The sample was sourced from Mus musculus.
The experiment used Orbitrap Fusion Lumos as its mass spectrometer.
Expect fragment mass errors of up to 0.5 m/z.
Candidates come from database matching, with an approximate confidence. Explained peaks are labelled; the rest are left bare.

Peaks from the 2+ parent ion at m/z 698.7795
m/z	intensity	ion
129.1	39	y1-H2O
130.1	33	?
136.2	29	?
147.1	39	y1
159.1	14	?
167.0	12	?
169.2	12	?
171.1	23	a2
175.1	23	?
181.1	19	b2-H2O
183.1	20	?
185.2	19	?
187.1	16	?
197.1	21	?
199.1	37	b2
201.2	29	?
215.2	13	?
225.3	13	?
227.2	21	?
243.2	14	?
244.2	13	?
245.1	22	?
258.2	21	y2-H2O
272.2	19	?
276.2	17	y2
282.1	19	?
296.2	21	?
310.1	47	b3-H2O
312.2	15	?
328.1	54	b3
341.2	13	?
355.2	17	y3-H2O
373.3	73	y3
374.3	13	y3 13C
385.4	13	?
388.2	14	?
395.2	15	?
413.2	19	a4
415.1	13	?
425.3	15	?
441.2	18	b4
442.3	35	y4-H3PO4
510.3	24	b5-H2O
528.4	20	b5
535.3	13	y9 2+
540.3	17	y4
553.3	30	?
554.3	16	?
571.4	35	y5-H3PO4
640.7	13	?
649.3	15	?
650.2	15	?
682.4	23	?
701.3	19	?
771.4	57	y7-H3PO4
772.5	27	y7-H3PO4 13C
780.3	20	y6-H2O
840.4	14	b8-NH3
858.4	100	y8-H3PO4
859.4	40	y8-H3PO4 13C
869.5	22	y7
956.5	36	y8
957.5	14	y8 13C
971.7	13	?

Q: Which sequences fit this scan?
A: [Gln->pyro-Glu]-QSELSAEES[Phospho]PEK 99%

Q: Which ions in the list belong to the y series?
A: y1, y2, y3, y4, y7, y8 and y9.

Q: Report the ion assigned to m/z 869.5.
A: At m/z 869.5: y7, corresponding to the last 7 residues (AEESPEK), charge 1+.

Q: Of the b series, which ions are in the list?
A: b2, b3, b4 and b5.